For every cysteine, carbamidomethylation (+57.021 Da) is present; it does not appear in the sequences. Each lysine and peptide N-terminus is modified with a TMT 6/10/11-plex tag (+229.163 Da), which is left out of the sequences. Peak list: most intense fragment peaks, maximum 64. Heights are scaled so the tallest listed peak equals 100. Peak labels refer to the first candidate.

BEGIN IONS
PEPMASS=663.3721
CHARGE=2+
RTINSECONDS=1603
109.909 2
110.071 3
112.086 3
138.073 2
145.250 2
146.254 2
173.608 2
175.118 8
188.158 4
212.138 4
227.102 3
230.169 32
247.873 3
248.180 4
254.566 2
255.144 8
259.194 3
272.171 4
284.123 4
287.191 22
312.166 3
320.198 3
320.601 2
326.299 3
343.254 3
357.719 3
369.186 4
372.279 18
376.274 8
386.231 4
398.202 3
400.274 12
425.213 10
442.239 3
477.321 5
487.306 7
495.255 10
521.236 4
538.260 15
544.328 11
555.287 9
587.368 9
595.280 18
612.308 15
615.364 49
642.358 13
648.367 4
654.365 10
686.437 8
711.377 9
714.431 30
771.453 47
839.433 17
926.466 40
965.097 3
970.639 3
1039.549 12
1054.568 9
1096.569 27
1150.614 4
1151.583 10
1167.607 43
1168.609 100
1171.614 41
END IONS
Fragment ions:
imm. R-NH3 112.09
y_1 175.12
internal P[Oxidation]P[Oxidation] 227.10
intact tag 230.17
y_2-NH3 255.14
a_1 259.19
y_2 272.17
internal GP[Oxidation]P[Oxidation] 284.12
b_1 287.19
y_3-NH3 312.17
a_2 372.28
b_2 400.27
y_4-NH3 425.21
y_4 442.24
b_3 487.31
y_5-NH3 538.26
b_4 544.33
y_5 555.29
a_5 587.37
y_6-NH3 595.28
y_6 612.31
b_5 615.36
prec-H2O^2 654.37
a_6 686.44
y_7 711.38
b_6 714.43
b_7 771.45
y_9 839.43
y_10 926.47
y_11 1039.55
b_10 1054.57
Likeliest peptide: GISGAVGP[Oxidation]P[Oxidation]GPR
Confidence: moderate, 75%
Other possibilities: anything else, very weak, 25%
Neutral mass: 1324.730 Da

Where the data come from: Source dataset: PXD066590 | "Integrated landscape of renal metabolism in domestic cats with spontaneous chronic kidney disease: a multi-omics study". Sample source (organism): Felis catus. Enzyme used for proteolysis: trypsin. MS used: Orbitrap Fusion Lumos.